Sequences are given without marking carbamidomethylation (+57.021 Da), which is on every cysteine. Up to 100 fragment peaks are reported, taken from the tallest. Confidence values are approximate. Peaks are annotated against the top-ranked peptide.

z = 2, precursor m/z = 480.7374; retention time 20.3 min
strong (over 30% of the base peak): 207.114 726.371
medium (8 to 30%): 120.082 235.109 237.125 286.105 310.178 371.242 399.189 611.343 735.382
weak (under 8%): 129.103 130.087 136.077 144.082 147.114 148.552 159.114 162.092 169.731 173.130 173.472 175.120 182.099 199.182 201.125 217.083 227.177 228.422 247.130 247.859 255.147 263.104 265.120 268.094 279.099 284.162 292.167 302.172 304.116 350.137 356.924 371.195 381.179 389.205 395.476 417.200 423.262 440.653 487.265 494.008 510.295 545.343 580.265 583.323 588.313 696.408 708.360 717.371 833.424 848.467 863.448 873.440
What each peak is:
m/z 207.11: a2
m/z 726.37: y6
m/z 310.18: y2
m/z 120.08: Imm-F
m/z 611.34: y5
m/z 286.11: int(DTS-H2O)
m/z 235.11: b2
m/z 129.10: y1-H2O
m/z 510.30: y4
m/z 147.11: y1
m/z 708.36: y6-H2O
m/z 136.08: Imm-Y
m/z 417.20: int(DTSL)
m/z 304.12: int(DTS)
m/z 423.26: y3
m/z 201.13: int(SL)
m/z 873.44: y7
m/z 350.14: b3
m/z 263.10: int(FD)
m/z 292.17: y2-H2O
m/z 130.09: y1-NH3
m/z 284.16: int(TSL-H2O)
m/z 217.08: int(DT)
m/z 173.13: int(SL-CO)
m/z 302.17: int(TSL)
Putative peptide: SFDTSLYK
Reliability: confident
Alternative assignments: -
Modifications: none; Monoisotopic mass: 959.4600 Da; Bond coverage: 7 of 7; From protein: 3-oxoacyl-(Acyl-carrier-protein) synthase, KASII (fabF_4, A0A2C9CK76); Residues: 38-45; Protein's organism: Kuenenia stuttgartiensis; Observed mass: 959.460 Da

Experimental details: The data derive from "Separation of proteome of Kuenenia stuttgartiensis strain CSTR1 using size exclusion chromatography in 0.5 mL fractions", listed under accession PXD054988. The sample was obtained from Candidatus Kuenenia stuttgartensis. Cell extract of the anammox bacterium Kuenenia stuttgartiensis strain CSTR1 was separated by size exclusion chromatography into 0.5 mL fractions. Each fraction and the crude extract were analysed by shotgun proteomics to map protein elution profiles. Conditions of this sample: run type: fraction series; strain: CSTR1; material: cell extract; extract: size exclusion fraction F17 (0.5 mL); fraction: F17. The digesting enzyme was trypsin. Instrument = Orbitrap Fusion; fragmentation = HCD.